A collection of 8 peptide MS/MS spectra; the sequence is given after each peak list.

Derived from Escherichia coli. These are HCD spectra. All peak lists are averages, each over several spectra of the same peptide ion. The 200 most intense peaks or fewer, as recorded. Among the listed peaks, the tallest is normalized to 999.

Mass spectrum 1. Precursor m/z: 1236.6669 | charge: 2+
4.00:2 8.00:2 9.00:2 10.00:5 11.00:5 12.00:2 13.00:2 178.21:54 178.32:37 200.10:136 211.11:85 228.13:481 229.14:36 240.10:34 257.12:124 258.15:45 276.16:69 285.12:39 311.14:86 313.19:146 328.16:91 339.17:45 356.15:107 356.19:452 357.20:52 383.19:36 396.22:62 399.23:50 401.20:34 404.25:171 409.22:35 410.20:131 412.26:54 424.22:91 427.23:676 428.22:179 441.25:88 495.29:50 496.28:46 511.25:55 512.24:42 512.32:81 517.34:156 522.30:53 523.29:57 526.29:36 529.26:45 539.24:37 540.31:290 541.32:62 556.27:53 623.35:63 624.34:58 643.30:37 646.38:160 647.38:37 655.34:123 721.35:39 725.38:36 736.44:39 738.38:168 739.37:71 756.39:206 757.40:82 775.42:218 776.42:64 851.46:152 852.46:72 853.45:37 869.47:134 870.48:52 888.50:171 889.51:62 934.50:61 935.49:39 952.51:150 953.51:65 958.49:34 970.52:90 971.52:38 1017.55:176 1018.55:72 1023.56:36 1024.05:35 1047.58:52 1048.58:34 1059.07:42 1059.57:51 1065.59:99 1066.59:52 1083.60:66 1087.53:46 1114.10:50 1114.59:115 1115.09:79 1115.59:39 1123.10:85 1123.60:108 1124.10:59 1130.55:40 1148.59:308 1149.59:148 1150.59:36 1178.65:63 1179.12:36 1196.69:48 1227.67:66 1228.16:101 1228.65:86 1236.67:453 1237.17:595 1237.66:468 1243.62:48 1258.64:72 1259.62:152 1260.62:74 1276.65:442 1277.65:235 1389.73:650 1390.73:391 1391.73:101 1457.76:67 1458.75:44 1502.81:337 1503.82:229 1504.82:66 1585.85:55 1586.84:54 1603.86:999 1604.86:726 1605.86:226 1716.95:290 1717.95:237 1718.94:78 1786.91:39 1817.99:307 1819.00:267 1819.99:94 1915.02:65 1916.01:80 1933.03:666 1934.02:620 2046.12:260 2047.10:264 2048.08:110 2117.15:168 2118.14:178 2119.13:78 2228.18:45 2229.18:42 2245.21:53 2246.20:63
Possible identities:
- VQQAIDTITLLQMEIEELKEK: 0.99
Molecular formula: C108H186N26O37S; Organism: Escherichia coli
Explained peaks:
1603.86: y13
1604.86: y13 isotope
427.23: b4
1933.03: y16
1389.73: y11
1934.02: y16 isotope
1237.17: parent 2+ isotope
228.13: b2
1237.66: parent 2+ 2nd isotope
1236.67: parent 2+
356.19: b3
1276.65: y10
1390.73: y11 isotope
1502.81: y12
1148.59: y9
1817.99: y15
540.31: b5
1716.95: y14
1819.00: y15 isotope
2047.10: y17 isotope
2046.12: y17
1717.95: y14 isotope
1277.65: y10 isotope
1503.82: y12 isotope
1605.86: y13 2nd isotope
775.42: y6
756.39: b7
428.22: int(QAID)
2118.14: y18 isotope
1017.55: y8
404.25: y3
888.50: y7
738.38: b7-H2O
2117.15: y18
646.38: y5
517.34: y4
1259.62: y10-NH3
851.46: b8-H2O
952.51: b9-H2O
1149.59: y9 isotope
313.19: int(QAI)
200.10: int(QA)
869.47: b8
410.20: b4-NH3
257.12: int(QQ)
655.34: b6
1114.59: y19-NH3 2+
2048.08: y17 2nd isotope
1123.60: y19 2+ isotope
1391.73: y11 2nd isotope
1228.16: parent-H2O 2+ isotope
1065.59: b10-H2O
1819.99: y15 2nd isotope
328.16: int(QQA)
970.52: b9
441.25: int(QQAI)
1228.65: parent-H2O 2+ 2nd isotope
211.11: b2-NH3
1123.10: y19 2+
757.40: b7 isotope
512.32: a5
1916.01: y16-H2O isotope
1115.09: y19-NH3 2+ isotope
1718.94: y14 2nd isotope
2119.13: y18 2nd isotope
1260.62: y10-NH3 isotope
1018.55: y8 isotope
1258.64: y10-H2O
852.46: b8-H2O isotope
739.37: b7-H2O isotope
276.16: y2
1083.60: b10
1504.82: y12 2nd isotope
1227.67: parent-H2O 2+
953.51: b9-H2O isotope
1915.02: y16-H2O
776.42: y6 isotope
2246.20: y19 isotope
889.51: y7 isotope
541.32: b5 isotope
1124.10: y19 2+ 2nd isotope
523.29: b5-NH3
1585.85: y13-H2O
1586.84: y13-H2O isotope
522.30: b5-H2O
2245.21: y19
870.48: b8 isotope
1066.59: b10-H2O isotope
357.20: b3 isotope
1059.57: y18 2+ isotope
399.23: a4
1114.10: y19-H2O 2+
1196.69: b11
258.15: y2-H2O
339.17: b3-NH3
2228.18: y19-NH3
2229.18: y19-NH3 isotope
1059.07: y18 2+
1115.59: y19-NH3 2+ 2nd isotope
971.52: b9 isotope
647.38: y5 isotope
229.14: b2 isotope
1150.59: y9 2nd isotope
1023.56: y17 2+
409.22: b4-H2O
1024.05: y17 2+ isotope
401.20: int(AIDT)
958.49: y16-NH3 2+

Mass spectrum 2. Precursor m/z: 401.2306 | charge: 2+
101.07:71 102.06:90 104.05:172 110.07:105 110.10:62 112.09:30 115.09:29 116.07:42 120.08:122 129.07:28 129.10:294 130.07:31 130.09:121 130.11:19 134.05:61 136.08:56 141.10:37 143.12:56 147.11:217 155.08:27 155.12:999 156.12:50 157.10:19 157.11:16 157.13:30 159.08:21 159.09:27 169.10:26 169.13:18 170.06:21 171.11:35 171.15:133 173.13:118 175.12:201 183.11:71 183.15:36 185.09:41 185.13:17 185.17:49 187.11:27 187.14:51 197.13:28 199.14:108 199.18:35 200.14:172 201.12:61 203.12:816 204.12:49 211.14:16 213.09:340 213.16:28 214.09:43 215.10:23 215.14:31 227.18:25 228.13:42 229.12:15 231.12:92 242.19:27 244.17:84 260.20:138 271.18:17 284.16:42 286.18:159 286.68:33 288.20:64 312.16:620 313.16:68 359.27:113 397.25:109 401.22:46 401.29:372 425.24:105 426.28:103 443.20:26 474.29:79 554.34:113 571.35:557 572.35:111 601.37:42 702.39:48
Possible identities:
- VMPDVIK: 0.99
Molecular formula: C36H64N8O10S; Organism: Escherichia coli
Explained peaks:
203.12: a2
312.16: int(PDV)
571.35: y5
129.10: y1-H2O
147.11: y1
104.05: immonium M
286.18: y5 2+
260.20: y2
130.09: y1-NH3
359.27: y3
572.35: y5 isotope
425.24: int(PDVI)
231.12: b2
474.29: y4
313.16: int(PDV) isotope
204.12: a2 isotope
702.39: y6
286.68: y5 2+ isotope
242.19: y2-H2O
443.20: b4
130.11: y1-H2O isotope

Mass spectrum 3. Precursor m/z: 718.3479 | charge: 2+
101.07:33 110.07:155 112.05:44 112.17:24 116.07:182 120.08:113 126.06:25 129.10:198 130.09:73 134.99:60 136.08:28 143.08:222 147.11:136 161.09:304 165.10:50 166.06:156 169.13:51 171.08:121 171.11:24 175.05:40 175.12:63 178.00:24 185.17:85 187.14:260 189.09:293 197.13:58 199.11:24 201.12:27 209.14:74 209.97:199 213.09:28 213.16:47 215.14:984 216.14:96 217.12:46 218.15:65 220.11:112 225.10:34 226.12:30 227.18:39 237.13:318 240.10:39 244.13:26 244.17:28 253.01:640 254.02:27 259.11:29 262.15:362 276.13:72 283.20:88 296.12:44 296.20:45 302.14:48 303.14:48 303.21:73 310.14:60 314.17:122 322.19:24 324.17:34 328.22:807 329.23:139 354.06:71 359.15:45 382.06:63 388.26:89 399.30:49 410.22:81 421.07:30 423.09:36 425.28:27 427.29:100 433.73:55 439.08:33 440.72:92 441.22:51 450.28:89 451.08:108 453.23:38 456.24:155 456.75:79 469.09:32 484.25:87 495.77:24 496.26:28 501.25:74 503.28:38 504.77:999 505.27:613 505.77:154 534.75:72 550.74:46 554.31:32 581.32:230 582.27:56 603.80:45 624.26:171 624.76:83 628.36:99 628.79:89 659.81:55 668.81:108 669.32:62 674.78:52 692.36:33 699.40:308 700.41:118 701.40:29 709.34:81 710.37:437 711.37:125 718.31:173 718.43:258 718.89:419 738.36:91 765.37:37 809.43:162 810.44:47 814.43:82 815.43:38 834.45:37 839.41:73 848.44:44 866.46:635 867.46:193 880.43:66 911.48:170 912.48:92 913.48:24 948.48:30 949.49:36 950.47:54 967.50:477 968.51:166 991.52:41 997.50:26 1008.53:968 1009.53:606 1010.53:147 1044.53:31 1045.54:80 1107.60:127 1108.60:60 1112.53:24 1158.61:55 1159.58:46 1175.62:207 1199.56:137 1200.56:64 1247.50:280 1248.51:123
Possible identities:
- VHSDYSMIDGLAK: 0.90
Molecular formula: C62H98N16O21S; Organism: Escherichia coli
Explained peaks:
237.13: b2
129.10: y1-H2O
110.07: immonium H
1199.56: y11
147.11: y1
668.81: y12 2+
388.26: y4
709.34: parent-H2O 2+
209.14: a2
130.09: y1-NH3
218.15: y2
1200.56: y11 isotope
669.32: y12 2+ isotope
659.81: y12-H2O 2+
503.28: y5
834.45: y8
324.17: b3
136.08: immonium Y
201.12: y2-NH3
997.50: y9
1112.53: y10

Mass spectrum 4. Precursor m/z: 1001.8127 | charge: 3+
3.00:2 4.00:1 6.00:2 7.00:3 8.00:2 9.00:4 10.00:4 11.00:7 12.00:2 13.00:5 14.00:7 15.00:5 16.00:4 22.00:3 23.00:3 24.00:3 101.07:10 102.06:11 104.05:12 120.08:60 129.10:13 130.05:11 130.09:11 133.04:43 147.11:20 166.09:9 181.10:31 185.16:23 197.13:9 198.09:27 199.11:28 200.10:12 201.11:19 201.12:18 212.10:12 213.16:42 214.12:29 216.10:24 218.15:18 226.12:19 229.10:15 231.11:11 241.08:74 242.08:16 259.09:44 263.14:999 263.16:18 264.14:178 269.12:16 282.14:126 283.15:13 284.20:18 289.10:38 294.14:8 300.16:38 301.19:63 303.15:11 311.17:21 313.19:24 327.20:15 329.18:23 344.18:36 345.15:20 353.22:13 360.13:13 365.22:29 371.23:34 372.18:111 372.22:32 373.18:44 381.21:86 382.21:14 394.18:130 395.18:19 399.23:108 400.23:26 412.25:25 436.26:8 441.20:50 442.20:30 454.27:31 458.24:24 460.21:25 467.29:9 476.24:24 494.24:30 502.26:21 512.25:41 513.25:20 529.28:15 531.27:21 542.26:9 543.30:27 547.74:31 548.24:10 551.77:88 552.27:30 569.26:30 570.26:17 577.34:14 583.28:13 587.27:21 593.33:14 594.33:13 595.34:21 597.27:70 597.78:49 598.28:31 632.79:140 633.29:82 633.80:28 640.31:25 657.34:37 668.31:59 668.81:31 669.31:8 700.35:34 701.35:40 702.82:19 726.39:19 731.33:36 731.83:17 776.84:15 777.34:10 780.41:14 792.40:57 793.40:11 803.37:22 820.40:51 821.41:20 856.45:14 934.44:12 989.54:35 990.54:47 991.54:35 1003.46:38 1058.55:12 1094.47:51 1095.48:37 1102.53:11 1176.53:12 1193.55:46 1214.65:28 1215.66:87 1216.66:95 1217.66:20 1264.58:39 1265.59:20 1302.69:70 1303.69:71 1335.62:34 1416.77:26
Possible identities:
- VLAQMNYGGC(cam)VAAC(cam)GLAGGFTLPTTVMPF: 0.99
Molecular formula: C133H207N33O38S4; Organism: Escherichia coli
Explained peaks:
263.14: y2
264.14: y2 isotope
394.18: y3
282.14: int(PTT-H2O)
399.23: int(PTTV)
120.08: immonium F
792.40: y7
1094.47: b10
820.40: b7
1193.55: b11
133.04: immonium C(cam)
213.16: b2
1264.58: b12
289.10: int(AC(cam)G)
300.16: int(PTT)
657.34: b6
1095.48: b10 isotope
1335.62: b13
543.30: b5
400.23: int(PTTV) isotope
412.25: b4
640.31: b6-NH3
313.19: int(LAQ)
185.16: a2
803.37: b7-NH3
1265.59: b12 isotope
821.41: b7 isotope
395.18: y3 isotope
284.20: b3
360.13: int(AAC(cam)G)
283.15: int(PTT-H2O) isotope
104.05: immonium M
934.44: b9
793.40: y7 isotope
101.07: immonium Q
166.09: y1

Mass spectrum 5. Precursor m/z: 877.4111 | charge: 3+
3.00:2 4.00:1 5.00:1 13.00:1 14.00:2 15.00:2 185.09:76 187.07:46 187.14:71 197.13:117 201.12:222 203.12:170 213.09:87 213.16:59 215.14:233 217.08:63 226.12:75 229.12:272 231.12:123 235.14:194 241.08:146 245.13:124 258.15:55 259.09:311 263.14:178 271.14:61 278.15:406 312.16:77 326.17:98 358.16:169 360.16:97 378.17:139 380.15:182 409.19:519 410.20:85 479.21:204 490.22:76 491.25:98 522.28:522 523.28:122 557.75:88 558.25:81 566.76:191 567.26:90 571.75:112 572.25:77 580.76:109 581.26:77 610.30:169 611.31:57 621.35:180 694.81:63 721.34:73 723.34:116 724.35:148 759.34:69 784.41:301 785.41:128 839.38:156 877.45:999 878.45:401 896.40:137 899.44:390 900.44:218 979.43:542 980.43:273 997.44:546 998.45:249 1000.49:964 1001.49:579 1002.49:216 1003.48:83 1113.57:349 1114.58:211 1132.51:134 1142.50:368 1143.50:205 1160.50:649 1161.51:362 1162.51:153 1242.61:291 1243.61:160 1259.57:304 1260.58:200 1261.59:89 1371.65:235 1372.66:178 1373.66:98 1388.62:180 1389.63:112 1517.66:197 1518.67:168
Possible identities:
- VMELHNDGTYVEEITDYVLMMK: 0.99
Molecular formula: C115H180N26O38S3; Organism: Escherichia coli
Explained peaks:
1000.49: y8
1160.50: b10
1001.49: y8 isotope
997.44: b9
979.43: b9-H2O
522.28: y4
409.19: y3
278.15: y2
899.44: y7
1142.50: b10-H2O
1161.51: b10 isotope
1113.57: y9
259.09: int(EE)
1259.57: b11
784.41: y6
1242.61: y10
980.43: b9-H2O isotope
229.12: int(VE)
998.45: b9 isotope
1371.65: y11
215.14: int(IT)
201.12: int(VE-CO)
900.44: y7 isotope
1002.49: y8 2nd isotope
1114.58: y9 isotope
1143.50: b10-H2O isotope
479.21: int(TDYV)
1260.58: b11 isotope
1517.66: b13
235.14: int(YV-CO)
380.15: int(TDY)
1388.62: b12
621.35: y5
263.14: int(YV)
1372.66: y11 isotope
203.12: a2
610.30: b5
358.16: int(VEE)
1518.67: b13 isotope
1243.61: y10 isotope
839.38: b7
1162.51: b10 2nd isotope
724.35: b6
241.08: int(EE-H2O)
378.17: int(DYV)
896.40: b8
1132.51: a10
785.41: y6 isotope
245.13: int(LM)
231.12: b2
523.28: y4 isotope
197.13: int(IT-H2O)
1389.63: b12 isotope
571.75: b10-H2O 2+
580.76: b10 2+
1373.66: y11 2nd isotope
491.25: int(DYVL)
360.16: b3
1261.59: b11 2nd isotope
410.20: y3 isotope
1003.48: y8 3rd isotope
581.26: b10 2+ isotope
572.25: b10-H2O 2+ isotope
490.22: b9-H2O 2+
187.14: int(IT-CO)
759.34: b13 2+
217.08: int(TD)
694.81: b12 2+
213.16: int(VL)
611.31: b5 isotope

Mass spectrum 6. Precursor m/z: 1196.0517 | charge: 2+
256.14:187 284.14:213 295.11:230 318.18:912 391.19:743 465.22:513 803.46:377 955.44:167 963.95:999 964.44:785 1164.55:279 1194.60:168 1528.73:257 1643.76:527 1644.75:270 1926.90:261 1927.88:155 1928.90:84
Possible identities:
- VAFM(ox)PWN(deam)GYNFEDSILVSER: 0.90
Molecular formula: C109H155N25O34S; Organism: Escherichia coli
Explained peaks:
963.95: y16 2+
318.18: b3
964.44: y16 2+ isotope
391.19: y3
1643.76: y14
465.22: b4
803.46: y7
1644.75: y14 isotope
1926.90: y16
1528.73: y13
295.11: int(FM(ox))
284.14: int(PW)
256.14: int(PW-CO)
955.44: y16-NH3 2+
1927.88: y16 isotope
1928.90: y16 2nd isotope

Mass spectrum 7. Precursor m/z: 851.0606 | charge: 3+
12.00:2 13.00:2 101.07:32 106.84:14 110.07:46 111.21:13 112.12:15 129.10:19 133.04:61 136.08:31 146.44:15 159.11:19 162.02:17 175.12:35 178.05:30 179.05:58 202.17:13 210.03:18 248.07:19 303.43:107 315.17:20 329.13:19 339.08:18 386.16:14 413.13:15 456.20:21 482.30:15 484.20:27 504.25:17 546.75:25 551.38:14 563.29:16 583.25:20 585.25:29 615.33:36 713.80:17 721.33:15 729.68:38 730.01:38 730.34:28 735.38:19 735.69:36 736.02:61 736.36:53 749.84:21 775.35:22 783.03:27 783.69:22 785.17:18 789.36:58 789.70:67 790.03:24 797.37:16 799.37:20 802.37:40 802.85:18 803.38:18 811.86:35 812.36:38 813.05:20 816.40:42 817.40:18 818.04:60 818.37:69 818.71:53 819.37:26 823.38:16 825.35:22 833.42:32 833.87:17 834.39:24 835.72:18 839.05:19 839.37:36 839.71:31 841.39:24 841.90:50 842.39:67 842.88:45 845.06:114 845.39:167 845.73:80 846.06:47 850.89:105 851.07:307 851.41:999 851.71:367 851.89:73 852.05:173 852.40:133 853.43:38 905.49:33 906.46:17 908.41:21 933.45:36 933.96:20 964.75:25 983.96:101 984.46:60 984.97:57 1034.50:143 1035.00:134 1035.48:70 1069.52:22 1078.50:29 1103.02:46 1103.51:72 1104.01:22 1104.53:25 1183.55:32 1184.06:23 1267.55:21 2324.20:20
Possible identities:
- VSC(cam)HTTC(cam)YRPTC(cam)VISSC(cam)PRPL: 0.90
Molecular formula: C105H171N33O33S4
Explained peaks:
851.07: parent 3+
845.39: parent-H2O 3+ isotope
1034.50: y17 2+
1035.00: y17 2+ isotope
845.06: parent-H2O 3+
983.96: y16 2+
845.73: parent-H2O 3+ 2nd isotope
1103.51: y18 2+ isotope
818.37: y20 3+ isotope
133.04: immonium C(cam)
736.02: y18 3+ isotope
984.46: y16 2+ isotope
818.04: y20 3+
984.97: y16 2+ 2nd isotope
818.71: y20 3+ 2nd isotope
736.36: y18 3+ 2nd isotope
846.06: parent-H2O 3+ 3rd isotope
110.07: immonium H
1103.02: y18 2+
816.40: y7
853.43: y14 2+
812.36: b13 2+ isotope
933.45: y15 2+
735.69: y18 3+
811.86: b13 2+
136.08: immonium Y
585.25: b5
484.20: b4
1104.53: y18 2+ 3rd isotope
1104.01: y18 2+ 2nd isotope
456.20: a4
583.25: b9 2+
799.37: y7-NH3
329.13: b3-H2O
159.11: a2
817.40: y7 isotope
802.85: b13-H2O 2+
482.30: y4

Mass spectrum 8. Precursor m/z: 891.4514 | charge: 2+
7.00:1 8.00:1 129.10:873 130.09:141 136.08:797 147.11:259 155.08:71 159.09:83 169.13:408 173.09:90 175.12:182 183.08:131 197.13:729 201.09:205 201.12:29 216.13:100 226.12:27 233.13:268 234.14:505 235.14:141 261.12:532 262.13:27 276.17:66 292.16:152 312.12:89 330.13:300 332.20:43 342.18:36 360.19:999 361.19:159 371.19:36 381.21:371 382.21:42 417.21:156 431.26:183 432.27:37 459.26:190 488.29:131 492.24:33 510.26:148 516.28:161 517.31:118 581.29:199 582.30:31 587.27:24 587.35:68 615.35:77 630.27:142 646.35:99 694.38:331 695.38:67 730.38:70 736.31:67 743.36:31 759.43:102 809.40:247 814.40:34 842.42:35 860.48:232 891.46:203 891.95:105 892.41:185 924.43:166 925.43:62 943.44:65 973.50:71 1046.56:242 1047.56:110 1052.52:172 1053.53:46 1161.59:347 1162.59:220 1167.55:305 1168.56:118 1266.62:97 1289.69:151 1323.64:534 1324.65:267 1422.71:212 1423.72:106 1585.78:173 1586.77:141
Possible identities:
- VPYVGVDKDN(deam)LAEFSK: 0.99
Molecular formula: C81H124N18O27; Organism: Escherichia coli
Explained peaks:
360.19: b3
129.10: y1-H2O
136.08: immonium Y
197.13: b2
1323.64: y12
261.12: int(PY)
234.14: y2
169.13: a2
381.21: y3
694.38: y6
1167.55: y10
233.13: int(PY-CO)
1324.65: y12 isotope
147.11: y1
809.40: y7
1422.71: y13
201.09: int(AE)
891.46: parent 2+
581.29: y5
459.26: b4
431.26: a4
1585.78: y14
1052.52: y9
924.43: y8
516.28: b5
361.19: b3 isotope
417.21: int(PYVG)
510.26: y4
130.09: y1-NH3
235.14: y2 isotope
1586.77: y14 isotope
183.08: int(AE-H2O)
488.29: a5
1168.56: y10 isotope
1423.72: y13 isotope
891.95: parent 2+ isotope
216.13: y2-H2O
1266.62: y11
173.09: int(AE-CO)
615.35: b6
973.50: b9
730.38: b7
587.35: a6
695.38: y6 isotope
925.43: y8 isotope
1053.53: y9 isotope
332.20: a3
382.21: y3 isotope
432.27: a4 isotope
342.18: b3-H2O
371.19: int(VGVD)
492.24: y4-H2O
582.30: y5 isotope
262.13: int(PY) isotope